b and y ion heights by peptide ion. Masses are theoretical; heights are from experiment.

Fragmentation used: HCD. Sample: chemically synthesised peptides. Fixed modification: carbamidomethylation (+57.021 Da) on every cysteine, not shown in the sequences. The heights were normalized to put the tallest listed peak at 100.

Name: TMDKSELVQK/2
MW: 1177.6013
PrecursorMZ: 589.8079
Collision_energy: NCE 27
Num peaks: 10
147.113 68 y1
233.095 34 b2
275.171 41 y2
348.122 37 b3
473.764 90 y8(2+)
539.284 50 y9(2+)
692.292 45 b6
703.398 81 y6
904.444 46 b8
946.520 100 y8

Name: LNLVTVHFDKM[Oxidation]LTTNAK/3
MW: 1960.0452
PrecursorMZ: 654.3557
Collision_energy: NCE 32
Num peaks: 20
147.113 81 y1
218.150 11 y2
228.134 100 b2
332.193 11 y3
341.218 24 b3
433.241 13 y4
534.288 17 y5
647.372 10 y6
661.332 45 y11(2+)
710.866 12 y12(2+)
714.389 7 b12(2+)
761.390 64 y13(2+)
794.408 11 y7
810.924 47 y14(2+)
867.466 48 y15(2+)
924.488 29 y16(2+)
1037.530 14 y9
1039.557 8 b9
1184.598 12 y10
1321.657 10 y11

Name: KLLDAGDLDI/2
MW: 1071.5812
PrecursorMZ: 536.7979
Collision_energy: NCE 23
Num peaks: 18
132.102 43 y1
242.186 3 b2
247.129 41 y2
355.270 10 b3
357.195 1 b7(2+)
360.213 3 y3
413.737 2 b8(2+)
470.297 6 b4
471.251 12 b9(2+)
532.261 2 y5
541.334 8 b5
598.356 3 b6
603.298 2 y6
713.383 26 b7
718.325 3 y7
826.467 46 b8
831.409 1 y8
941.494 100 b9

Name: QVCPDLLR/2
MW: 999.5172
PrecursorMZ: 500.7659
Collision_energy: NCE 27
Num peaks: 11
175.119 8 y1
228.134 14 b2
288.203 5 y2
307.187 14 y5(2+)
387.202 25 y6(2+)
388.165 5 b3
401.287 13 y3
516.314 5 y4
613.367 100 y5
773.397 60 y6
872.466 4 y7